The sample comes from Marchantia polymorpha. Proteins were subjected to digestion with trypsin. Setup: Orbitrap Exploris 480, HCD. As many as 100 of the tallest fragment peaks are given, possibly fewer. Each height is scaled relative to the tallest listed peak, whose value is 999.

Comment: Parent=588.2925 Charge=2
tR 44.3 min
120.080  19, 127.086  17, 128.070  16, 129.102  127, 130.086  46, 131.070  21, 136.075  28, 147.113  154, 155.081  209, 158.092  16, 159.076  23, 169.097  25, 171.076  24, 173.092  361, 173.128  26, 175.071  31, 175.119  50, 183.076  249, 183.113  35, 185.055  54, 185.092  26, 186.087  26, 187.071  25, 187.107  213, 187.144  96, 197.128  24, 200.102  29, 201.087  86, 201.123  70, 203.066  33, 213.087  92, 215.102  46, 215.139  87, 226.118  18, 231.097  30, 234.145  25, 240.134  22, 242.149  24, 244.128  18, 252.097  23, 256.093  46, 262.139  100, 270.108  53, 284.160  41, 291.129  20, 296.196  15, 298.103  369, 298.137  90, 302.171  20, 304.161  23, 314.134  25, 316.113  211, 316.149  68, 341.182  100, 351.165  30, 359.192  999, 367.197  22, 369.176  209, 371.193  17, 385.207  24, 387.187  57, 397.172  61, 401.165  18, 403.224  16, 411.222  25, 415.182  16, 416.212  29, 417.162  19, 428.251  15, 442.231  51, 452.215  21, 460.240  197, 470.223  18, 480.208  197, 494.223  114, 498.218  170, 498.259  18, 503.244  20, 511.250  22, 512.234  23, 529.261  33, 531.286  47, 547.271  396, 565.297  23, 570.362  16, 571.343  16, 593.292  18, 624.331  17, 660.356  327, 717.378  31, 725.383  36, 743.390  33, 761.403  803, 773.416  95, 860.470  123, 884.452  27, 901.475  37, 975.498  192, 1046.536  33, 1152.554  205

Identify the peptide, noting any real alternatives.
- EADVTISTPDK | 99%

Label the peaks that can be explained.
147.113 → y1
262.139 → y2
359.192 → y3
460.240 → y4
547.271 → y5
660.356 → y6
761.403 → y7
860.470 → y8
975.498 → y9
1046.536 → y10
201.087 → b2
316.113 → b3
415.182 → b4
129.102 → y1-H2O
130.086 → y1-NH3
244.128 → y2-H2O
341.182 → y3-H2O
442.231 → y4-H2O
529.261 → y5-H2O
743.390 → y7-H2O
183.076 → b2-H2O
298.103 → b3-H2O
397.172 → b4-H2O
498.218 → b5-H2O
173.092 → a2
387.187 → a4
159.076 → int AD-CO
173.128 → int VT-CO
183.113 → int VT-H2O
185.092 → int PD-CO
187.071 → int AD
187.107 → int DV-CO
187.144 → int TI-CO
197.128 → int TI-H2O
201.123 → int VT
213.087 → int PD
215.102 → int DV
215.139 → int TI
284.160 → int TIS-H2O
298.137 → int DVT-H2O
302.171 → int TIS
314.134 → int TPD
316.149 → int DVT
401.165 → int STPD

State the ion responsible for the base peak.
The identity of the m/z 359.192 peak is y3: the last 3 residues (PDK), charge 1+.

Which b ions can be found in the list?
b2, b3 and b4.

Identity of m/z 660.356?
That peak, m/z 660.356, is y6: the last 6 residues (ISTPDK), charge 1+.

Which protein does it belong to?
Uncharacterized protein (AXG93_2381s1380, A0A176VQ56), residues 1235 to 1245.